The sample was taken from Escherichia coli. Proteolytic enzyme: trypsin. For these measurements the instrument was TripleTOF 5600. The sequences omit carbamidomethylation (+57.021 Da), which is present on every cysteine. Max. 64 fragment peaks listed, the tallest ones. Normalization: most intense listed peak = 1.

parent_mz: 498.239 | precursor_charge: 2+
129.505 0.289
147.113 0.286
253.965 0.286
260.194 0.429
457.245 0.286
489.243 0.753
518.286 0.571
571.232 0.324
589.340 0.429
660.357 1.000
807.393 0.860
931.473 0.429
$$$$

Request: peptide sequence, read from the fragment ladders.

Precursor record: m/z 498.239 | charge 2+ | neutral mass 994.463 Da.

y series from the C-terminal end, starting value H2O + H+ (19.018):
y1 147.113: +128.095 = K
y2 260.194: +113.081 = L/I
y4 518.286: +258.092 = a gap consistent with E + E
y6 660.357: +142.071 = a gap consistent with A + A
y7 807.393: +147.036 = M(+15.99)
Difference between MH+ and the last y ion: 188.08 = perhaps G + M, or S + T (order unknown)

Reading, N- to C-terminus: [gap 188.08]M(+15.99)[gap 142.071][gap 258.092]LK (unresolved stretches are given as masses). Leu and Ile weigh the same, so both are written L.

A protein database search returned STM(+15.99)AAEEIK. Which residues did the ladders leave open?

ST accounts for the 188.08 gap (calc. 188.080).
AA accounts for the 142.071 gap (calc. 142.074).
EE accounts for the 258.092 gap (calc. 258.085).
The peptide's calculated mass is 994.464 Da.

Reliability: firm, 99%
Fragment annotation:
  147.11 y(1)
  260.19 y(2)
  518.29 y(4)
  660.36 y(6)
  807.39 y(7)